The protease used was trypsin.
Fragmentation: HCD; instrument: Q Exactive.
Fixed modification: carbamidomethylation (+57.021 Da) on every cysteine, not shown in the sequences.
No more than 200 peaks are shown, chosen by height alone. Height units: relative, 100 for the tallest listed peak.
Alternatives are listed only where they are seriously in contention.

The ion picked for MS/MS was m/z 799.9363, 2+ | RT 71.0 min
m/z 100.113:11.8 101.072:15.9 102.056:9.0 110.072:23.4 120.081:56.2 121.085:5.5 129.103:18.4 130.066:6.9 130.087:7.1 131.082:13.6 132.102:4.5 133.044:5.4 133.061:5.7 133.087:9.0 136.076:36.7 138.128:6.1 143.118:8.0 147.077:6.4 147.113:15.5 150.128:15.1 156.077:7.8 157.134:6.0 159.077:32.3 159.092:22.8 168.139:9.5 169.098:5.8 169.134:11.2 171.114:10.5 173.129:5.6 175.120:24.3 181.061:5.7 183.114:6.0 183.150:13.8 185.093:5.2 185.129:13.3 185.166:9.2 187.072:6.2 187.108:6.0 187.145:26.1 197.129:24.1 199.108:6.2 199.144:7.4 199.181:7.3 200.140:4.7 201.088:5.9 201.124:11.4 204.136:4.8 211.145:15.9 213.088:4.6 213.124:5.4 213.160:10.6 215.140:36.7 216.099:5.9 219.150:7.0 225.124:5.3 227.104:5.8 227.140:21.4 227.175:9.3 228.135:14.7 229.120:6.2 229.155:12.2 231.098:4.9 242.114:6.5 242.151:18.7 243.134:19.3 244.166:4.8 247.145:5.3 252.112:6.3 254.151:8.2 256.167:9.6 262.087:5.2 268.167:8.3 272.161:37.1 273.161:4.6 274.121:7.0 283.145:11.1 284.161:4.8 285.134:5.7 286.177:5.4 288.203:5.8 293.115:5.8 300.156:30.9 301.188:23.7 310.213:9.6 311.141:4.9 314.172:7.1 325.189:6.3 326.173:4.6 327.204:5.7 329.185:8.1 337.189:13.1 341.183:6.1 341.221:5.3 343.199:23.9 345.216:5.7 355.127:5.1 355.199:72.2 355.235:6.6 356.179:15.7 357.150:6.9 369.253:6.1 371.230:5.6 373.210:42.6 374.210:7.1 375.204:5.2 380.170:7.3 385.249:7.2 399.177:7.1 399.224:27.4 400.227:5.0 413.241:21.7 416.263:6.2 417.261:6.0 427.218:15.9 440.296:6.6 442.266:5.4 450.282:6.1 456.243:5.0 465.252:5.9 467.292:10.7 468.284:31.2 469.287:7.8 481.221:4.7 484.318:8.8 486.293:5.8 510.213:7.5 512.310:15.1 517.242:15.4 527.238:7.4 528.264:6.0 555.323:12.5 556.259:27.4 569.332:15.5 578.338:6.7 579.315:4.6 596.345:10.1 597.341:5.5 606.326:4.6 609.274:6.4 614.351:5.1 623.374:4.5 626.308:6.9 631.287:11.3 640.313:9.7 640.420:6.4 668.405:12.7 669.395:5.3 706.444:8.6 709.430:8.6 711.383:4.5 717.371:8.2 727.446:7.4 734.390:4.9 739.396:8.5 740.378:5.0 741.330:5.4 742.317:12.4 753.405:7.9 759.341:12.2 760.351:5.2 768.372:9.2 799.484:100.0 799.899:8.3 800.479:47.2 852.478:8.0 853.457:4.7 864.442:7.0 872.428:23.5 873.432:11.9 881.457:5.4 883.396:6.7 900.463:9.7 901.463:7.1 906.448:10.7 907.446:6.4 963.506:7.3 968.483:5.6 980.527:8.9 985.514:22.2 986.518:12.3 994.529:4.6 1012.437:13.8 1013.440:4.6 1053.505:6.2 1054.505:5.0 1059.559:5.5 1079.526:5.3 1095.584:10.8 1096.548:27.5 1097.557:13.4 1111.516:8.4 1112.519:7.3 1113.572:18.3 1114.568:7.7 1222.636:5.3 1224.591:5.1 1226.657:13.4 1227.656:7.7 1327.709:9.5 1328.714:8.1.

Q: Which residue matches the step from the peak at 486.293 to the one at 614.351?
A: They sit 128.058 apart, and that matches glutamine (Q) (residue mass 128.059).

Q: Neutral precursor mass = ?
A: 1597.858 Da, where the mass equals 2 times (m/z − 1.00728).

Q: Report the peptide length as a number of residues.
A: Residue count: 14.

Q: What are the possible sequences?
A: SALTIQLIQNHFVD
Match probability: 99%

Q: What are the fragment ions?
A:
101.072  immonium Q
110.072  immonium H
120.081  immonium F
121.085  immonium F M+1
131.082  a2
159.077  b2
244.166  a3
254.151  b3-H2O
268.167  internal-ALT-H2O
272.161  b3
273.161  b3 M+1
286.177  internal-ALT
325.189  internal-TIQ-H2O
343.199  internal-TIQ
345.216  a4
355.199  b4-H2O
355.235  internal-IQL
373.210  b4
374.210  b4 M+1
380.170  internal-QNH
399.177  internal-NHF
468.284  b5-H2O
469.287  b5-H2O M+1
486.293  b5
517.242  y4
527.238  internal-QNHF
596.345  b6-H2O
614.351  b6
631.287  y5
709.430  b7-H2O
741.330  y6-H2O
742.317  y6-NH3
759.341  y6
760.351  y6 M+1
872.428  y7
873.432  y7 M+1
968.483  y8-NH3
985.514  y8
986.518  y8 M+1
1096.548  y9-NH3
1097.557  y9-NH3 M+1
1113.572  y9
1114.568  y9 M+1
1226.657  y10
1227.656  y10 M+1
1327.709  y11
1328.714  y11 M+1

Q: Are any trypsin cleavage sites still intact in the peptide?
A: None were missed.

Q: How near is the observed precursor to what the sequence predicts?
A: Referenced to the computed m/z of 799.9305, the error is +7.3 ppm.

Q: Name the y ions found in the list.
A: y4, y5, y6, y7, y8, y9, y10 and y11.

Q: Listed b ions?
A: b2, b3, b4, b5 and b6.